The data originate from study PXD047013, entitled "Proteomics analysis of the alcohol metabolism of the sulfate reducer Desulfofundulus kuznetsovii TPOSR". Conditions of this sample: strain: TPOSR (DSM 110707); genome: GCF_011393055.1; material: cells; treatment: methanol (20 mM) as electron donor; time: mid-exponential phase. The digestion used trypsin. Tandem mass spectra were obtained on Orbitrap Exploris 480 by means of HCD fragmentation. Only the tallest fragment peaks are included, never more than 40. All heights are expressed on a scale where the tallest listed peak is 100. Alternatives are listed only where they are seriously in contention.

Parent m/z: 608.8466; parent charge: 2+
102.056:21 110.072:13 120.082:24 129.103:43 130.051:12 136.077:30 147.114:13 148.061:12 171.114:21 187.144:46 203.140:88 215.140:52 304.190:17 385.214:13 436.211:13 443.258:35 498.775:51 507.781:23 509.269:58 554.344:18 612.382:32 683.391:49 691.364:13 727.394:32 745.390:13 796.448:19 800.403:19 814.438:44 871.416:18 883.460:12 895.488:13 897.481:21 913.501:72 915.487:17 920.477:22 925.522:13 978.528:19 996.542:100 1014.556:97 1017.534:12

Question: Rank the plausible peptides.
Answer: LGVDKVDSVTLA [near certain, 99%]

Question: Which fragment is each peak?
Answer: 171.11: b2; 187.14: int TL-CO; 203.14: y2; 215.14: int TL; 304.19: y3; 385.21: b4; 498.78: b10-H2O++; 507.78: b10++; 612.38: b6; 727.39: b7; 814.44: b8; 895.49: b9-H2O; 913.50: b9; 996.54: b10-H2O; 1014.56: b10

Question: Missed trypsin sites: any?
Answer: Yes, 1: after K5.

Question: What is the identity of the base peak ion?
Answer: You are looking at b10-H2O at m/z 996.542, which corresponds to the first 10 residues (LGVDKVDSVT), charge 1+ after loss of water.

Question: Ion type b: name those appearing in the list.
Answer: b2, b4, b6, b7, b8, b9 and b10.

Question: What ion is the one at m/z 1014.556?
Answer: m/z 1014.556, ion b10, the first 10 residues (LGVDKVDSVT), charge 1+.